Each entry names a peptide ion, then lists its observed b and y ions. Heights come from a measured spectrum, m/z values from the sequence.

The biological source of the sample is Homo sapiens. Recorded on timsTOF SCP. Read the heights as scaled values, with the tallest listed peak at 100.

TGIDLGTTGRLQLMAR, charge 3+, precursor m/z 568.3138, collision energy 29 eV
272.160 / 12 = b3
377.197 / 8 = y3
387.187 / 10 = b4
472.777 / 17 = y8(2+)
490.281 / 30 = y4
500.271 / 18 = b5
523.300 / 12 = y9(2+)
543.301 / 12 = b11(2+)
557.293 / 8 = b6
573.824 / 13 = y10(2+)
602.335 / 100 = y11(2+)
618.339 / 8 = y5
658.877 / 30 = y12(2+)
716.390 / 27 = y13(2+)
731.423 / 17 = y6
772.932 / 9 = y14(2+)
801.443 / 14 = y15(2+)

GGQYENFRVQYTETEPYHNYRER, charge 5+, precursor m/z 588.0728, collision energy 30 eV
243.109 / 31 = b3
369.188 / 32 = y5(2+)
406.172 / 19 = b4
437.718 / 35 = y6(2+)
460.263 / 30 = y3
519.249 / 18 = y7(2+)
526.251 / 17 = b9(2+)
535.215 / 23 = b5
567.776 / 100 = y8(2+)
590.281 / 25 = b10(2+)
623.326 / 29 = y4
632.297 / 54 = y9(2+)
682.821 / 46 = y10(2+)
722.336 / 18 = b12(2+)
737.369 / 29 = y5
747.342 / 20 = y11(2+)
786.857 / 10 = b13(2+)
797.866 / 36 = y12(2+)
874.428 / 23 = y6
1037.491 / 4 = y7
1134.544 / 11 = y8
1179.554 / 18 = b10

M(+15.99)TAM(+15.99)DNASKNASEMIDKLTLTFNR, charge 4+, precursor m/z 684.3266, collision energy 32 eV
249.090 / 51 = b2
269.143 / 75 = y4(2+)
376.208 / 43 = y6(2+)
436.230 / 51 = y3
467.163 / 51 = b4
496.798 / 84 = y8(2+)
537.278 / 66 = y4
554.311 / 47 = y9(2+)
582.190 / 23 = b5
584.242 / 54 = b11(2+)
610.854 / 66 = y10(2+)
627.758 / 61 = b12(2+)
650.362 / 51 = y5
696.233 / 14 = b6
740.895 / 52 = y12(2+)
751.410 / 100 = y6
784.411 / 41 = y13(2+)
819.930 / 41 = y14(2+)
854.302 / 29 = b8
864.494 / 35 = y7
876.951 / 35 = y15(2+)
984.515 / 50 = y17(2+)
992.589 / 25 = y8
1107.616 / 17 = y9